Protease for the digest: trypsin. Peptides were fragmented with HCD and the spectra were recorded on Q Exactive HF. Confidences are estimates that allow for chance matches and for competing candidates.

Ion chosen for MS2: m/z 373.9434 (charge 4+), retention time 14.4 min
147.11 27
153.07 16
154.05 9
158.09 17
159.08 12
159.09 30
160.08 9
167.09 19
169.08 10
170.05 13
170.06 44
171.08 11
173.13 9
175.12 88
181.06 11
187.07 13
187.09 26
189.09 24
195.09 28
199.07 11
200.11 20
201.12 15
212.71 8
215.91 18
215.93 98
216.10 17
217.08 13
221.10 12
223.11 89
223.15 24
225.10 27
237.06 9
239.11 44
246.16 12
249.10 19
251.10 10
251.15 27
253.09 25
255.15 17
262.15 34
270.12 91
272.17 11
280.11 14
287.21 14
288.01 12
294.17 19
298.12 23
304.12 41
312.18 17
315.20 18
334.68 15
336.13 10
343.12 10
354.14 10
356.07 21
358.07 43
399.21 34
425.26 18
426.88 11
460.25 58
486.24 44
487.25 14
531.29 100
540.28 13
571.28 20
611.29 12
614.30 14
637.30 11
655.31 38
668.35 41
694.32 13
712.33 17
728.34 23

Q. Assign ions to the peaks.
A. 175.12: y1 +R, 272.17: y2 +P, 460.25: y4 +ST, 531.29: y5 +A, 668.35: y6 +H, 334.68: y6 2+, 571.28: y11 2+, 426.88: y12 3+ +H, 712.33: b7, 611.29: b12 2+, 158.09: y1-NH3, 255.15: y2-NH3, 694.32: b7-H2O, 354.14: THD internal

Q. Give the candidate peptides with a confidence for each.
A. LTHDASSIHASTPR
Match confidence: 99%
Close rivals: n/a

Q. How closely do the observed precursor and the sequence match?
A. The error is +1.0 ppm, given a calculated m/z of 373.9430.

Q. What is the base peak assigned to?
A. m/z 531.29 corresponds to y5, i.e. the last 5 residues (ASTPR), charge 1+.

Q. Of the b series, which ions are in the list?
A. b7 and b12.

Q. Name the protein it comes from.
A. WD repeat domain 47 (WDR47, A0AAA9TQT5), residues 539 to 552.